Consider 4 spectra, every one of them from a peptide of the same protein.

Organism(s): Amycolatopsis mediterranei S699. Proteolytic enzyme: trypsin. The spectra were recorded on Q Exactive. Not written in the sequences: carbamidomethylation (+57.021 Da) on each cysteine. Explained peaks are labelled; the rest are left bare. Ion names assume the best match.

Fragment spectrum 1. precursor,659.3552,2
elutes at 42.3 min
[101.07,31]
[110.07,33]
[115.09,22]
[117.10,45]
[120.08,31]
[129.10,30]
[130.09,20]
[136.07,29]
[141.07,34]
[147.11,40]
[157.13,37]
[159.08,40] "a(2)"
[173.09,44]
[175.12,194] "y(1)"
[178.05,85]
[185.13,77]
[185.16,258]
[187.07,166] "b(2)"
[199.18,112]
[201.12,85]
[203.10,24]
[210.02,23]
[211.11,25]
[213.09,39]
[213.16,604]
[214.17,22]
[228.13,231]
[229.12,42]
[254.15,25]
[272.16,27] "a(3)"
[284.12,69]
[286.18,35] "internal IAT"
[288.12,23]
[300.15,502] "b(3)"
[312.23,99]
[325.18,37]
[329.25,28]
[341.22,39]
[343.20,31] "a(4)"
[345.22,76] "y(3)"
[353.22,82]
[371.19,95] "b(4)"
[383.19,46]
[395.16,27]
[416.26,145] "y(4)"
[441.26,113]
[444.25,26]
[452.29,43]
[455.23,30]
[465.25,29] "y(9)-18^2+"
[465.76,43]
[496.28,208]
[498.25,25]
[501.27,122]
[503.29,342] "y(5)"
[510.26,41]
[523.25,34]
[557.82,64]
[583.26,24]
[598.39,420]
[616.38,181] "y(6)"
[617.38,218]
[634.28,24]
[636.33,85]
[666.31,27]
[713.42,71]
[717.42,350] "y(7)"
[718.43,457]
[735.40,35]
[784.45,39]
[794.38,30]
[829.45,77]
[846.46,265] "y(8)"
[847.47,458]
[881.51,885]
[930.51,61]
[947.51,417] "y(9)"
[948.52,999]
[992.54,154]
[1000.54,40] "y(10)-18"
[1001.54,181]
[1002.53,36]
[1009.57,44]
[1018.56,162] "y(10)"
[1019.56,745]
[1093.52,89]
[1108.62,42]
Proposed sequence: ADIATETLSAGLR
Probability: 99%

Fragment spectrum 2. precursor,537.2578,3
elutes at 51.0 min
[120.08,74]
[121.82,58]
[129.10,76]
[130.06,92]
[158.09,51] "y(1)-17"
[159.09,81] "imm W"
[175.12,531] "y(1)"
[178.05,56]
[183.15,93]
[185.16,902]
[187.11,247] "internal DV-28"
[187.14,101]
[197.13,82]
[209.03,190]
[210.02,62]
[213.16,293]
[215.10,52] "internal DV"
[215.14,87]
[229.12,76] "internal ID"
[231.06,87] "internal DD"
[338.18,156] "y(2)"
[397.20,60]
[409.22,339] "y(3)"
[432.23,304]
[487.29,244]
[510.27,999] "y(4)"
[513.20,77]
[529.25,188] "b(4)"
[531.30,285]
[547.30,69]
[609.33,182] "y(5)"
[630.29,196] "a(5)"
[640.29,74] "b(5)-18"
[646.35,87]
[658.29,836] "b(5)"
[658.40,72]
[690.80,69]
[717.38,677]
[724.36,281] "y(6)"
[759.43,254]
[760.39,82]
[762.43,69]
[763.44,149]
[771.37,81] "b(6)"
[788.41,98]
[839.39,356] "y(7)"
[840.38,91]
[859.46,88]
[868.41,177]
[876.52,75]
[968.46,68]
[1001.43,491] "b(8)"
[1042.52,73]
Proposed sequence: ERGWEIDDVTAYR
Probability: 99%

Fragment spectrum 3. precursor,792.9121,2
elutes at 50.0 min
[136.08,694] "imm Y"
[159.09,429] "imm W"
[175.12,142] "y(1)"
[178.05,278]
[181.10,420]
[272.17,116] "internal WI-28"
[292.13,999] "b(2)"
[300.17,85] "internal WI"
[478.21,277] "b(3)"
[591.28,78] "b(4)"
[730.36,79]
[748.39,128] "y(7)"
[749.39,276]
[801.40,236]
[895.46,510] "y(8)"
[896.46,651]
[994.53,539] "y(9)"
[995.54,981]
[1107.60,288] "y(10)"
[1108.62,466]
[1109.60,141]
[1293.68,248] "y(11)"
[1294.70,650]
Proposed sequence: YQWIVFTSTNAVR
Probability: 99%

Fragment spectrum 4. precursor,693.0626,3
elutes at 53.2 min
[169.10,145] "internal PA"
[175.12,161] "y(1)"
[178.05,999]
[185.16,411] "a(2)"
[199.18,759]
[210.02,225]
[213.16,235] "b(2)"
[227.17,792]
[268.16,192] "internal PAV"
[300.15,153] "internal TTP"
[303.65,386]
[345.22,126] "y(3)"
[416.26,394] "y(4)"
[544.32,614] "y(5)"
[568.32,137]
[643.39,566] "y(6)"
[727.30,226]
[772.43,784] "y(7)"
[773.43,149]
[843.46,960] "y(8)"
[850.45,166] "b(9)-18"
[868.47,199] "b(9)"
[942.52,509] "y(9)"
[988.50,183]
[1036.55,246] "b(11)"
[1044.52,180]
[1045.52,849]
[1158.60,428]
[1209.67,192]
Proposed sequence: LVAGDPLTTPAVVAEVQAVAR
Probability: 99%

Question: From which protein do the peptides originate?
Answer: uroporphyrinogen-III C-methyltransferase (RAM_02475, A0A9R0NQX2).

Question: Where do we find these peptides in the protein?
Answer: LVAGDPLTTPAVVAEVQAVAR (85-105), YQWIVFTSTNAVR (293-305), ADIATETLSAGLR (379-391), ERGWEIDDVTAYR (392-404).

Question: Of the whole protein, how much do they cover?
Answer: 60 of 510 residues (12%).